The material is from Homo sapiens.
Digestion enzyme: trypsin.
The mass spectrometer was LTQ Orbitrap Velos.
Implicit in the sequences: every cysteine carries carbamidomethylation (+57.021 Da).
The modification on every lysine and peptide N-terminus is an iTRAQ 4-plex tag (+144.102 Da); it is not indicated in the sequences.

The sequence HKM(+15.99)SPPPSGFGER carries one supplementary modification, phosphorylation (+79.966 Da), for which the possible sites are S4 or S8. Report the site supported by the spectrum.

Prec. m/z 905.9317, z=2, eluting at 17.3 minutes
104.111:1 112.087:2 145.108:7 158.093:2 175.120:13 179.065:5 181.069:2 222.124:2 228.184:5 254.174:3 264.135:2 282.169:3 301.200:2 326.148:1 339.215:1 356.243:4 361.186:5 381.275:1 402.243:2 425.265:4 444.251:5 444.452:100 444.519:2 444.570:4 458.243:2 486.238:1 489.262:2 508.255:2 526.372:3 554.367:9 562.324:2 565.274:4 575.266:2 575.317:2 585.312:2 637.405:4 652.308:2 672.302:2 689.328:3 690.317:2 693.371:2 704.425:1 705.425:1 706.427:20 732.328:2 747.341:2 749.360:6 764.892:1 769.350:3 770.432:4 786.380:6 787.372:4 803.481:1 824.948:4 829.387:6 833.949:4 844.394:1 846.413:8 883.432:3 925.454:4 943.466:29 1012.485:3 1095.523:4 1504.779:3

Modification site S4, peptide HKM(+15.99)S(+79.97)PPPSGFGER. There is a fit between y7 at 749.360, y8 at 846.413 and y9 at 943.466 and S4, and none between y7 at 749.360, y8 at 846.413 and y9 at 943.466 and S8.

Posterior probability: 0.99
Peaks accounted for:
  175.120 y1
  361.186 y3
  508.255 y4
  565.274 y5
  652.308 y6
  749.360 y7
  846.413 y8
  943.466 y9
  282.169 b1
  554.367 b2
  158.093 y1-NH3
  732.328 y7-NH3
  829.387 y8-NH3
  925.454 y9-H2O
  1012.485 y10-H3PO4
  637.405 b3-CH4SO
  770.432 b4-H3PO4
  254.174 a1
  526.372 a2
  486.238 internal PPSGF
  112.087 imm R-NH3
  145.108 cleaved tag